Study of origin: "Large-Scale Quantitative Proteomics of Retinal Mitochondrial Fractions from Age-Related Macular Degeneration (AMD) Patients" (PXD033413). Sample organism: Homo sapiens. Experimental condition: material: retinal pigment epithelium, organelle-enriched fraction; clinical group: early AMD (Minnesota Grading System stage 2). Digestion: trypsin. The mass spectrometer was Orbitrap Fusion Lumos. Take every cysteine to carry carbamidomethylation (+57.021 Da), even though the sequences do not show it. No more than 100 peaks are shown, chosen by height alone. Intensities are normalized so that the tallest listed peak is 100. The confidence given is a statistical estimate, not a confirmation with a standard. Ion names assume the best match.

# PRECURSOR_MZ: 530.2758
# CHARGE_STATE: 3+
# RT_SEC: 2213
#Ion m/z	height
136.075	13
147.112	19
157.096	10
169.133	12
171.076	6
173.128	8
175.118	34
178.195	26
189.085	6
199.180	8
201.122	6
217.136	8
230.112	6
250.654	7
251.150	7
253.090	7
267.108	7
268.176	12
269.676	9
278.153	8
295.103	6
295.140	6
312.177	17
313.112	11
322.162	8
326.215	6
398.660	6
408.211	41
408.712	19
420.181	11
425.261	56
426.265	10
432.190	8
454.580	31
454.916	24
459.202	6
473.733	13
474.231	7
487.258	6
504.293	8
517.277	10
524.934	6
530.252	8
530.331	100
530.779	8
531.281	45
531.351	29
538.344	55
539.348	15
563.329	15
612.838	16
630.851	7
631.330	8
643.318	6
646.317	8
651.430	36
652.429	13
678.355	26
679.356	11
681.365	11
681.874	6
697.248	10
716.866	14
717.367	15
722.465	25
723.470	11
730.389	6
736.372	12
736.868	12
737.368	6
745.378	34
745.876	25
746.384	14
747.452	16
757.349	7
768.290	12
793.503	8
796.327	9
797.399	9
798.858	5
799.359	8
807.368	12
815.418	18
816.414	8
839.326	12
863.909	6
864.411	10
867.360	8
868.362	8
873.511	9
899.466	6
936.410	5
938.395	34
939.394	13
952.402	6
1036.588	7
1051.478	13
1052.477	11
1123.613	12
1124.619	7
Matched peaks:
425.261 y_3
538.344 y_4
651.430 y_5
175.118 y_1
745.378 y_14++
938.395 b_10
745.876 y_14++ 13C
722.465 y_6
312.177 y_2
717.367 y_13++ 13C
539.348 y_4 13C
746.384 y_14++ 13C2
716.866 y_13++
939.394 b_10 13C
652.429 y_5 13C
1051.478 b_11
736.868 y_14-NH3++
736.372 y_14-H2O++
1123.613 y_10
723.470 y_6 13C
1052.477 b_11 13C
157.096 b_2
426.265 y_3 13C
796.327 b_8
269.676 y_4++
868.362 b_9 13C
793.503 y_7
867.360 b_9
1036.588 y_9
1124.619 y_10 13C
326.215 y_5++
398.660 b_8++
737.368 y_14-NH3++ 13C
Proposed sequence: VGN[+0.9840]GHSNEAALILHR
Posterior probability: 95%
Competing matches: none
Precursor error: -3.9 ppm
Intensity explained: 40%
Bond coverage: 11 of 14
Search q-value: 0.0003
Species: Homo sapiens
Precursor neutral mass: 1587.806 Da
Order not fixed by the main ion series: N3-H5, N7-E8